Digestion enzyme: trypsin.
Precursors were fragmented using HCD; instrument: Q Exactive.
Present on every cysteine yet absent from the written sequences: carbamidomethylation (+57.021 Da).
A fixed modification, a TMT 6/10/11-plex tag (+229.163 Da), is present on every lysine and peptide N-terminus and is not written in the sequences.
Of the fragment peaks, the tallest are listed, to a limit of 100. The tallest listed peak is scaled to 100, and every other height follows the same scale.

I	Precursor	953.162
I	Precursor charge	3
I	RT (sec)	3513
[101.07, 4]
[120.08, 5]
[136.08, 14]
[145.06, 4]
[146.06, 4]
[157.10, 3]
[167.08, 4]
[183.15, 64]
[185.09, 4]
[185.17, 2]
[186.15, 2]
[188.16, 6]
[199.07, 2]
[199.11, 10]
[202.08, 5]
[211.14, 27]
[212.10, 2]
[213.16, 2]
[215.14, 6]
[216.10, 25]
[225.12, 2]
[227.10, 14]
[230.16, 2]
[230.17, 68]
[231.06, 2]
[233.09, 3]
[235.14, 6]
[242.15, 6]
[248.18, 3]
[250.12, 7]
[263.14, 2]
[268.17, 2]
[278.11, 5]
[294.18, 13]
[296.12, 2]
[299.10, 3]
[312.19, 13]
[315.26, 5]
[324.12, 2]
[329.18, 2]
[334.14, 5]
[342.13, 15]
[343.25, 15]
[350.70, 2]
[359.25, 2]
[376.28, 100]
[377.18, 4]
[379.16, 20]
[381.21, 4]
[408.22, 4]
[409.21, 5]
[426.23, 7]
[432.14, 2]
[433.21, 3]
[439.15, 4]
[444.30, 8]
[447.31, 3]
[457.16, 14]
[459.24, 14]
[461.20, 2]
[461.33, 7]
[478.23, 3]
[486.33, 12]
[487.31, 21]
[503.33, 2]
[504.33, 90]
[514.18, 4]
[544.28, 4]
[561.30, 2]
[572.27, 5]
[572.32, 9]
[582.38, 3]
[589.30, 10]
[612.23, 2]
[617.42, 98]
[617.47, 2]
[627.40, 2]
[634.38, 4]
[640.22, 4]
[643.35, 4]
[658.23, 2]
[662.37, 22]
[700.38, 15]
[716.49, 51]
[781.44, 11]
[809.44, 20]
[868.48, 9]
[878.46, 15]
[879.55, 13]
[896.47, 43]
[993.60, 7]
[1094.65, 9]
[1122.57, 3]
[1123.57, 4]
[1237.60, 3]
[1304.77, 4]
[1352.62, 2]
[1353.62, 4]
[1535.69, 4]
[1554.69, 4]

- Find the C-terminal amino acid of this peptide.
  K (lysine).

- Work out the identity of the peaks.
  376.28 -> y1, 504.33 -> y2, 617.42 -> y3, 716.49 -> y4, 879.55 -> y5, 993.60 -> y6, 1094.65 -> y7, 1304.77 -> y9, 343.25 -> b1, 444.30 -> b2, 662.37 -> b3, 809.44 -> b4, 896.47 -> b5, 1122.57 -> b7, 1237.60 -> b8, 1352.62 -> b9, 359.25 -> y1-NH3, 486.33 -> y2-H2O, 487.31 -> y2-NH3, 878.46 -> b5-H2O, 1535.69 -> b12-H2O, 315.26 -> a1, 634.38 -> a3, 781.44 -> a4, 868.48 -> a5, 145.06 -> int GS, 157.10 -> int SP-CO, 167.08 -> int SP-H2O, 183.15 -> int PI-CO, 185.09 -> int SP, 185.17 -> int VI-CO, 199.11 -> int PE-CO, 202.08 -> int GGS, 211.14 -> int PI, 213.16 -> int VI, 215.14 -> int IT, 216.10 -> int TN, 227.10 -> int PE, 231.06 -> int DD, 235.14 -> int YV-CO, 242.15 -> int IQ, 250.12 -> int NY-CO, 263.14 -> int YV, 278.11 -> int NY, 294.18 -> int PIT-H2O, 312.19 -> int PIT, 324.12 -> int PED-H2O, 329.18 -> int ITN, 342.13 -> int PED, 377.18 -> int NYV, 379.16 -> int TNY, 426.23 -> int PITN, 457.16 -> int PEDD, 461.20 -> int FSPE, 478.23 -> int TNYV, 514.18 -> int PEDDG, 589.30 -> int PITNY, 101.07 -> imm(Q), 120.08 -> imm(F), 136.08 -> imm(Y), 230.17 -> cleaved tag, 1123.57 -> b7 iso1

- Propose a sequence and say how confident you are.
  #1 LTW[+31.9898]FSPEDDGGSPITNYVIQK (confidence 90%)

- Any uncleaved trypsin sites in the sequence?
  Missed sites: 0.

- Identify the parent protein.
  Titin (Ttn, A2ASS6), residues 18424 to 18444.

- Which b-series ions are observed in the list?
  b1, b2, b3, b4, b5, b7, b8 and b9.

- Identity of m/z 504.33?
  At m/z 504.33: y2, corresponding to the last 2 residues (QK), charge 1+.